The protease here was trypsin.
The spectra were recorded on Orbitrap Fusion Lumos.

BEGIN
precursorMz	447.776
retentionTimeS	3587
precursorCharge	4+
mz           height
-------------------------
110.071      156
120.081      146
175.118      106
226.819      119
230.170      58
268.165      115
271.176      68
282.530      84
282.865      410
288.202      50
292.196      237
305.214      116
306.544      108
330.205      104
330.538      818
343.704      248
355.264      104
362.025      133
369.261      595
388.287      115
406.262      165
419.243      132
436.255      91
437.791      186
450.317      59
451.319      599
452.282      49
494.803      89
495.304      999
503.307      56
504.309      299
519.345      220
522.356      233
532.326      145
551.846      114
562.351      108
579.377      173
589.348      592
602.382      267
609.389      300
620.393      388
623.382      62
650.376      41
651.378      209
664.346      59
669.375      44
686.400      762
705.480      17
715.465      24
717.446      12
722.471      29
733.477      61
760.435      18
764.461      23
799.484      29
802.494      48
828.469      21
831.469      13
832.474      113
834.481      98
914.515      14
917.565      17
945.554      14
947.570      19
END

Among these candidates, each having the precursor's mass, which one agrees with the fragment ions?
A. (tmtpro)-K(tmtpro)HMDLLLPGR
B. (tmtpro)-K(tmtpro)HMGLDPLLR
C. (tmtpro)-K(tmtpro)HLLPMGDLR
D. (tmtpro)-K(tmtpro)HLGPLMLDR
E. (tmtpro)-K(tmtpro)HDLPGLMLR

It's E: (tmtpro)-K(tmtpro)HDLPGLMLR.

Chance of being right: 99%
Annotated peaks:
* 110.071 = immonium H
* 175.118 = y1
* 268.165 = LPG internal
* 271.176 = y2-NH3
* 288.202 = y2
* 292.196 = b2+++
* 305.214 = tag ion
* 330.538 = b3+++
* 343.704 = y6++
* 369.261 = b1++
* 419.243 = y3
* 437.791 = b2++
* 495.304 = b3++
* 532.326 = y4
* 551.846 = b4++
* 589.348 = y5
* 669.375 = y6-NH3
* 686.400 = y6
* 799.484 = y7
* 914.515 = y8